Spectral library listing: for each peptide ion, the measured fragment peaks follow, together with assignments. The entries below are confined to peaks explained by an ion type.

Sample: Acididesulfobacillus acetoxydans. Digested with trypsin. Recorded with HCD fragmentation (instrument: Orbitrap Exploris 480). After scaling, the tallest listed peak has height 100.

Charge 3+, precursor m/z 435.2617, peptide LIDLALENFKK
201.12; 100 int(ID-28)
199.18; 72 a2
849.49; 67 y7
229.12; 48 int(ID)
778.45; 47 y6
665.37; 35 y5
300.16; 22 int(DLA)
129.10; 21 y1-18
539.30; 18 y9^2
536.32; 15 y4
425.25; 14 y7^2
342.20; 14 b3
227.18; 13 b2
157.13; 12 int(LA-28)
147.11; 11 y1
962.57; 9 y8
185.13; 9 int(LA)
1078.60; 8 y9+i
275.21; 8 y2
1077.59; 8 y9
120.08; 7 imm F
481.79; 7 y8^2
422.28; 7 y3
130.09; 6 y1-17
413.24; 6 int(IDLA)
389.73; 6 y6^2
647.36; 6 y5-18
276.17; 5 int(FK)
595.85; 5 y10^2
357.18; 4 int(LEN)
648.35; 4 y5-17
428.22; 3 int(ALEN)
832.47; 3 y7-17
526.33; 3 b5
Certainty: near certain